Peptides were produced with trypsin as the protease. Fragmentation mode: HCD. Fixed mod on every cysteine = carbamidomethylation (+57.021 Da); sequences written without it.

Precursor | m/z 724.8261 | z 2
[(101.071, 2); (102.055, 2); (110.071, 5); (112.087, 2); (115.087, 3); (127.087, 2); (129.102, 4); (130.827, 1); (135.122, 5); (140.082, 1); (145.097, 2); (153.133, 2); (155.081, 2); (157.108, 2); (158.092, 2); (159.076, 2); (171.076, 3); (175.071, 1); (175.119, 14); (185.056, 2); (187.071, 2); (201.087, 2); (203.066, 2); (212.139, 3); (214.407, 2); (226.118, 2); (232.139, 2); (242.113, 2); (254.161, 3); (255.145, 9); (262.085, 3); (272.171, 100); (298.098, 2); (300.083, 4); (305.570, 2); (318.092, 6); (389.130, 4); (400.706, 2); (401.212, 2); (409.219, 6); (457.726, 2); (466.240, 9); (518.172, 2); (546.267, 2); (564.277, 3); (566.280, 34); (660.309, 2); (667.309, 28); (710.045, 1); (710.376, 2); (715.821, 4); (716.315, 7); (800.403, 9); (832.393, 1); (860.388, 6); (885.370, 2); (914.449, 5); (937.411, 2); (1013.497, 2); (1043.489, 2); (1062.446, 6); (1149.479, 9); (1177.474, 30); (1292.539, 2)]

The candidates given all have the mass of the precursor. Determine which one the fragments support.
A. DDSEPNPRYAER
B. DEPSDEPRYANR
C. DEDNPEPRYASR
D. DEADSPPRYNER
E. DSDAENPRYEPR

Answer: E
The b and y ions that match come to 4 for A, 2 for B, 2 for C, 4 for D and 14 for E.

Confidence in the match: near certain, 99%
Assigned peaks: Imm-E = 102.055; Imm-R-NH3 = 112.087; y1-H2O = 157.108; y1-NH3 = 158.092; internal DA-CO = 159.076; a2 = 175.071; y1 = 175.119; b2-H2O = 185.056; internal DA = 187.071; internal AE = 201.087; b2 = 203.066; y2-H2O = 254.161; y2-NH3 = 255.145; y2 = 272.171; b3-H2O = 300.083; b3 = 318.092; b4 = 389.130; y6-NH3²⁺ = 400.706; y3 = 401.212; y6²⁺ = 409.219; y7-NH3²⁺ = 457.726; y7²⁺ = 466.240; b5 = 518.172; y4-H2O = 546.267; y4 = 564.277; y9²⁺ = 566.280; y11²⁺ = 667.309; precursor-H2O²⁺ = 715.821; precursor-NH3²⁺ = 716.315; y6-NH3 = 800.403; b8 = 885.370; y7-NH3 = 914.449; y8-NH3 = 1043.489; a10 = 1149.479; b10 = 1177.474